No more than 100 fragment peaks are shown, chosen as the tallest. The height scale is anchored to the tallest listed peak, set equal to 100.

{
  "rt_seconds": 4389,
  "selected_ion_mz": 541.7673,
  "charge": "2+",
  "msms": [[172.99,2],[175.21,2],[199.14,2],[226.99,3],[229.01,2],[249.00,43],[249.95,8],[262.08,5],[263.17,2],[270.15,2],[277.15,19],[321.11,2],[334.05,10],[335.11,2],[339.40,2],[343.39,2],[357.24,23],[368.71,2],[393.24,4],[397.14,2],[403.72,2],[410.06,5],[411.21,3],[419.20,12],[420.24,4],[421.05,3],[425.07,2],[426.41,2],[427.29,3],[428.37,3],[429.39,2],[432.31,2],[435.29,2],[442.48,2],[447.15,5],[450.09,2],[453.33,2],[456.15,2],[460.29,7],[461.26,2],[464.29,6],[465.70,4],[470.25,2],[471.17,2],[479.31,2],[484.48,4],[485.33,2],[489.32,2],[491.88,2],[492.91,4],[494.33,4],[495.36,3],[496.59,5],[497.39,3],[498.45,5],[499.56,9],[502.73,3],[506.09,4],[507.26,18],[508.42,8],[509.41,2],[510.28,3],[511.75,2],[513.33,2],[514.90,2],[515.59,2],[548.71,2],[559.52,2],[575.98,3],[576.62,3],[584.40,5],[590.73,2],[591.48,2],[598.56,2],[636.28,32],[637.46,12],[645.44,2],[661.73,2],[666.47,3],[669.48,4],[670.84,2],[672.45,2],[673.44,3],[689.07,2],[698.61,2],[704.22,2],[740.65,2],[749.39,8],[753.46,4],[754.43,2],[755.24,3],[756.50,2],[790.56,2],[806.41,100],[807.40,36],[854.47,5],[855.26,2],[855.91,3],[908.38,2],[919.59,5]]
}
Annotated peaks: 175.21 y1, 262.08 y2, 393.24 y3, 507.26 y4, 636.28 y5, 749.39 y6, 806.41 y7, 277.15 b2, 334.05 b3, 908.38 b8, 249.00 a2, 419.20 a4, 637.46 y5 13C, 807.40 y7 13C
Match: YLGLENMSR
Chance of being right: 0.99
Mods: none
Formula: C46H75N13O15S
Mass error: -2.4 ppm
Intensity explained: 53%
Bonds covered: 7 of 8
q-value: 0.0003
Neutral mass: 1081.520 Da
Order not shown by the fragments: Y1-L2

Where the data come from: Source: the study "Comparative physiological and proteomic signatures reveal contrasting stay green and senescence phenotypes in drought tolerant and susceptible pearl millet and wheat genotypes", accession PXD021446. The study covers Triticum aestivum and [Pennisetum] glaucum subsp. monodii. Conditions of this sample: extract: total protein, SDS-PAGE pre-fractionated, in-gel tryptic digest. For digestion, trypsin was used. Instrument and fragmentation method: LTQ Orbitrap Elite, CID. Expect fragment mass errors of up to 0.5 m/z.